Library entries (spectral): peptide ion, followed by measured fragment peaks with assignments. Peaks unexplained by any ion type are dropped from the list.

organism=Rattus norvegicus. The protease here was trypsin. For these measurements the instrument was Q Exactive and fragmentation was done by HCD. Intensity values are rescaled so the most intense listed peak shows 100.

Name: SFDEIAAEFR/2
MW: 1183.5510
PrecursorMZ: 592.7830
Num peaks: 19
158.092 4 y1-NH3
175.119 14 y1
207.112 100 a2
217.081 3 int(DE-CO)
235.107 23 b2
245.076 25 int(DE)
263.102 9 int(FD)
305.160 8 y2-NH3
322.186 34 y2
350.133 24 b3
358.160 7 int(DEI)
392.142 4 int(FDE)
451.231 6 y3
461.169 5 b4-H2O
479.176 11 b4
522.270 24 y4
706.388 43 y6
835.430 32 y7
950.454 80 y8
Match probability: 0.99

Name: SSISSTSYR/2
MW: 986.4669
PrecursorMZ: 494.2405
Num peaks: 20
147.076 11 a2
157.060 3 b2-H2O
158.092 2 y1-NH3
173.128 8 int(SI-CO)
175.071 9 b2
175.119 9 y1
183.112 5 int(SI-H2O)
201.123 12 int(SI)
270.144 10 b3-H2O
288.155 3 b3
321.155 4 y2-NH3
338.180 1 y2
357.176 2 b4-H2O
408.185 3 y3-NH3
425.213 5 y3
526.263 8 y4
613.292 28 y5
682.313 6 y6-H2O
700.324 100 y6
813.407 21 y7
Match probability: 0.99

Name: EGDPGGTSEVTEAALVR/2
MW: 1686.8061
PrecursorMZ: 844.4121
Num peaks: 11
155.081 9 int(PG)
175.118 41 y1
274.186 12 y2
529.337 18 y5
684.857 24 y14-H2O²⁺
693.861 100 y14²⁺
759.432 60 y7
858.497 29 y8
987.544 28 y9
1074.572 55 y10
1289.653 29 y13
Match probability: 0.99

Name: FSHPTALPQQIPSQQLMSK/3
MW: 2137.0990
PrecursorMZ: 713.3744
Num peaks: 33
147.112 9 y1
185.091 3 int(PS)
214.155 3 int(QI-CO)
216.098 3 int(SQ)
226.118 26 int(PQ)
234.144 8 y2
242.150 5 int(QI)
257.123 3 int(QQ)
295.139 5 int(PSQ-H2O)
313.149 5 int(PSQ)
354.178 26 int(PQQ)
426.225 5 b8²⁺
441.209 13 int(PSQQ)
459.738 20 y8²⁺
467.259 3 int(LPQQ)
478.268 6 y4
490.255 6 b9²⁺
545.771 3 b10-NH3²⁺
554.290 20 int(PSQQL)
623.292 7 b6-H2O
641.302 8 b6
685.330 8 int(PSQQLM)
726.395 11 a7
736.374 12 b7-H2O
754.386 69 b7
821.411 10 y7
851.441 3 b8
887.471 13 b16²⁺
901.452 8 y8-NH3
918.468 100 y8
979.497 17 b9
1031.549 7 y9
1107.558 16 b10
Match probability: 0.99

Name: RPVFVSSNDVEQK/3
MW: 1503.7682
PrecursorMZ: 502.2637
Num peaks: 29
147.076 5 int(SS-CO)
147.112 14 y1
175.071 3 int(SS)
202.082 3 int(SN)
257.160 8 y2-H2O
258.143 16 y2-NH3
275.170 18 y2
317.109 3 int(SND)
353.229 30 b3
386.202 18 y3-H2O
404.142 6 int(SSND)
404.213 13 y3
458.186 5 int(NDVE)
472.303 30 a4
500.297 100 b4
571.370 28 a5
599.365 36 b5
618.306 20 y5
668.387 16 b6-H2O
686.395 10 b6
715.320 7 y6-NH3
732.353 19 y6
745.429 3 a7
773.425 7 b7
802.364 3 y7-NH3
819.383 18 y7
889.395 11 y8-NH3
906.408 23 y8
1002.494 6 b9
Match probability: 0.99

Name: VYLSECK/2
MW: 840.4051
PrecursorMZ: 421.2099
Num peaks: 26
147.113 19 y1
173.128 11 int(LS-CO)
183.112 38 int(LS-H2O)
189.086 3 int(SE-CO)
201.123 16 int(LS)
217.081 3 int(SE)
232.111 7 y2-H2O
233.059 1 int(EC)
233.094 3 y2-NH3
235.143 78 a2
249.160 15 int(YL-CO)
250.121 49 y2
263.138 18 b2
277.154 9 int(YL)
312.154 4 int(LSE-H2O)
320.091 9 int(SEC)
330.165 4 int(LSE)
361.154 17 y3-H2O
363.160 2 y6-NH3²⁺
379.162 8 y3
433.174 2 int(LSEC)
448.182 3 y4-H2O
466.195 60 y4
561.267 9 y5-H2O
579.279 100 y5
742.341 48 y6
Match probability: 0.99